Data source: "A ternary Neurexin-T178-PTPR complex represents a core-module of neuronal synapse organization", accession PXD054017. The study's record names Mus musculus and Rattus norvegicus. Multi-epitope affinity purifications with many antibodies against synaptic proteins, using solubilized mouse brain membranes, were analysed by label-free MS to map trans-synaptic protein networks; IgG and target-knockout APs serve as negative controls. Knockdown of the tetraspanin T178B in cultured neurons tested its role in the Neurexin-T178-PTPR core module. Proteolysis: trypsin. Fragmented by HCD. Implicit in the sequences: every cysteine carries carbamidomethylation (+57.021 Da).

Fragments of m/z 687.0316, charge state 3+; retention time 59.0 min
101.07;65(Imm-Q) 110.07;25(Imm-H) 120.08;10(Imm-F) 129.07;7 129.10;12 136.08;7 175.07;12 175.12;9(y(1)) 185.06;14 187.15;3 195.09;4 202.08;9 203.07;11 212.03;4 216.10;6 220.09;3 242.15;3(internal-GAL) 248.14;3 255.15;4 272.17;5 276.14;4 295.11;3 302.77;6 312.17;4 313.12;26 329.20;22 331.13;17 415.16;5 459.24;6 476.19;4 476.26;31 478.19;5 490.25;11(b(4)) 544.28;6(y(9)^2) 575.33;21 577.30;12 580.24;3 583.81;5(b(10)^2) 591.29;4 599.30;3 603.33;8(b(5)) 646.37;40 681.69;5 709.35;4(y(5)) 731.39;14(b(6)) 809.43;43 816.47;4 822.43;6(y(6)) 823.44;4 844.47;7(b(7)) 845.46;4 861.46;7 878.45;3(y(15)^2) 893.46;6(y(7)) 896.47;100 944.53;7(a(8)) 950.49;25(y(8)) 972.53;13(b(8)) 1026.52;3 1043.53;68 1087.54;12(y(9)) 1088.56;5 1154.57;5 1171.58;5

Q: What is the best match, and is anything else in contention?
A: RFADIQLQHGALCFNIR - 99%
Likely co-fragmented peptide: DSQFSYAVFGPR, charge 2, m/z 687.33; its peaks: 203.07 b(2); 272.17 y(2); 329.20 y(3); 331.13 b(3); 476.26 y(4); 478.19 b(4); 575.33 y(5); 646.37 y(6); 809.43 y(7); 896.47 y(8); 1043.53 y(9)